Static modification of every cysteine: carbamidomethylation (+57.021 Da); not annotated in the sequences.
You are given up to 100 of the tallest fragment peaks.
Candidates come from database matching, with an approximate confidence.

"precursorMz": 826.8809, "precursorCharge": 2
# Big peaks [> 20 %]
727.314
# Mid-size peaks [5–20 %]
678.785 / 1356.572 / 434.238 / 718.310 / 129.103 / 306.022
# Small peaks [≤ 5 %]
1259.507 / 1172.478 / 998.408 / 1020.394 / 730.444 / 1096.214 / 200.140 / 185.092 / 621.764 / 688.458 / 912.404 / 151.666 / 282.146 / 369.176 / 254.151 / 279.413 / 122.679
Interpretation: AKPPSSSSTCTDSATR
Conf.: 90%
Other contenders: none
Mods: only the fixed ones; Elemental formula: C64H109N21O28S; Calculated mass: 1651.7472 Da; Bond coverage: 6 of 15; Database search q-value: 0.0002; Protein: Dysbindin (DTNBP1, Q96EV8); Residues: 293-308; Taxon: Homo sapiens; Residues the ladder does not order: A1-K2, S8-D12, S13-R16
Fragment ions: y4 (434.238); y9 (998.408); y11 (1172.478); y12 (1259.507); y13 (1356.572); y13++ (678.785); y14++ (727.314); b2 (200.140); y14-H2O++ (718.310); internal-PS (185.092); internal-PPS (282.146); internal-PPSS (369.176)

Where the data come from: The sample material stems from Homo sapiens. Proteolysis was carried out with trypsin. These spectra were measured on Q Exactive HF.